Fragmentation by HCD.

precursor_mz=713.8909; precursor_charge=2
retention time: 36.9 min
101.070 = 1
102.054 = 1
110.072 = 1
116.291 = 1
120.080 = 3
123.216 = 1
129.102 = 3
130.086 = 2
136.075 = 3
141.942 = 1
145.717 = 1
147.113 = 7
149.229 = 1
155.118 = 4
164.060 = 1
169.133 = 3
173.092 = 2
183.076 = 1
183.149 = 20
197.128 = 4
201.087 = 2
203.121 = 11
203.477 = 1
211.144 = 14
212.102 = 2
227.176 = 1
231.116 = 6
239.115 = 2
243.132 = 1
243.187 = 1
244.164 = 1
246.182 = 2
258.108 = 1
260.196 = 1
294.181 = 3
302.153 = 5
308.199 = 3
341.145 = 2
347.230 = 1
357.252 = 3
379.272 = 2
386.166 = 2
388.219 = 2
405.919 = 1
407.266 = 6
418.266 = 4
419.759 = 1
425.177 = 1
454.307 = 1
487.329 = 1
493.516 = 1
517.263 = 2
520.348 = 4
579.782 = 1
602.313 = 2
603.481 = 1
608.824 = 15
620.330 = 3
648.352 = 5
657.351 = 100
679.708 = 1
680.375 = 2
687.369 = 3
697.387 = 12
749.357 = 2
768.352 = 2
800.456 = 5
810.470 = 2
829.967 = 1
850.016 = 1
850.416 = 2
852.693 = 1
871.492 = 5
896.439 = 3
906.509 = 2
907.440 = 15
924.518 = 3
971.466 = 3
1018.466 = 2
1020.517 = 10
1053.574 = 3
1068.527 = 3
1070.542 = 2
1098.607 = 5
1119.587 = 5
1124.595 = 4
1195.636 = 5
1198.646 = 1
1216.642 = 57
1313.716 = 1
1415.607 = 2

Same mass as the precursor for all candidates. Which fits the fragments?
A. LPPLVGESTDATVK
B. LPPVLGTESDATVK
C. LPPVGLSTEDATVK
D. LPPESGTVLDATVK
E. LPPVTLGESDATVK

Answer: B

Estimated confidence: confident, 99%
Peak assignments: y1 +K = 147.113; y2 +V = 246.182; y3 +T = 347.230; y4 +A = 418.266; y6 +SD = 620.330; y7 +E = 749.357; y8 +T = 850.416; y9 +G = 907.440; y10 +L = 1020.517; y11 +V = 1119.587; y12 +P = 1216.642; y12++ = 608.824; y13 +P = 1313.716; y13++ = 657.351; b2 +LP = 211.144; b3 +P = 308.199; b4 +V = 407.266; b5 +L = 520.348; y1-H2O = 129.102; y1-NH3 = 130.086; y6-H2O = 602.313; y12-H2O = 1198.646; y13-H2O++ = 648.352; a2 = 183.149; a4 = 379.272; int(PV-CO) = 169.133; int(AT) = 173.092; int(PV) = 197.128; int(PPV) = 294.181; immonium E = 102.054